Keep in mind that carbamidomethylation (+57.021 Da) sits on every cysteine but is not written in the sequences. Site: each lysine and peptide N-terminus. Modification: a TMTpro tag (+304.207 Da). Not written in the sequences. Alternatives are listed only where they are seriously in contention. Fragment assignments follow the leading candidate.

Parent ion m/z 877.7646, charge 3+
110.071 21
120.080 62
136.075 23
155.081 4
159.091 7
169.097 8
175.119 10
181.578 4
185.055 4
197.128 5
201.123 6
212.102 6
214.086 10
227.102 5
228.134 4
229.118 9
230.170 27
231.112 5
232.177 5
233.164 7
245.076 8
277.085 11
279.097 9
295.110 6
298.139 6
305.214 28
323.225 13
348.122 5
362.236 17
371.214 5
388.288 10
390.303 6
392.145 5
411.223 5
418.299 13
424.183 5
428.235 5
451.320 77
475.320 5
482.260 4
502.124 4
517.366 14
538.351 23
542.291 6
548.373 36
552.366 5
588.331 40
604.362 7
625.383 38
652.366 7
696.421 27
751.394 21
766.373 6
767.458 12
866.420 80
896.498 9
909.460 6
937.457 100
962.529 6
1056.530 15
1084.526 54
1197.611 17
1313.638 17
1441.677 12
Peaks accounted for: 120.08: immonium F, 136.08: immonium Y, 201.12: internal-LD-CO, 227.10: internal-PE, 229.12: internal-LD, 245.08: internal-DE, 277.09: internal-M[Oxidation]E, 279.10: internal-YD, 295.11: internal-FM[Oxidation], 305.21: whole tag, 348.12: internal-M[Oxidation]EA, 362.24: b1, 392.15: internal-DEF, 451.32: y1, 538.35: y2, 588.33: b3, 625.38: y3, 696.42: y4, 751.39: b4, 767.46: y5, 866.42: b5, 896.50: y6, 909.46: a6, 937.46: b6, 1056.53: a7, 1084.53: b7, 1197.61: b8, 1441.68: b10
Matches:
* GPEYDAFLDEFM[Oxidation]EAASSK (99%)
PTMs: oxidation on M12 | Calculated monoisotopic mass: 2630.2707 Da | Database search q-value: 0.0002 | Protein: NADP-dependent malic enzyme (Me1, P06801) | Neutral mass: 2630.272 Da | Residues the ladder does not order: P2-E3, D9-E10, F11-M12

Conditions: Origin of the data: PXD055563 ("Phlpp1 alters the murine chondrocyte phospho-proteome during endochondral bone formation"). The sample was prepared from Mus musculus. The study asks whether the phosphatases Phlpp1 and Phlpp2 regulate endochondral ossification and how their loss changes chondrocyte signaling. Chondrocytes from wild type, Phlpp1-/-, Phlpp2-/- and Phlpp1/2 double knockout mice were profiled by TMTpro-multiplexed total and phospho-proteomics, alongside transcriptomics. Sample conditions: material: chondrocytes; extract: total protein (unenriched); fraction: 08. The protease used was trypsin. The mass spectrometer used for acquisition was Orbitrap Fusion Lumos.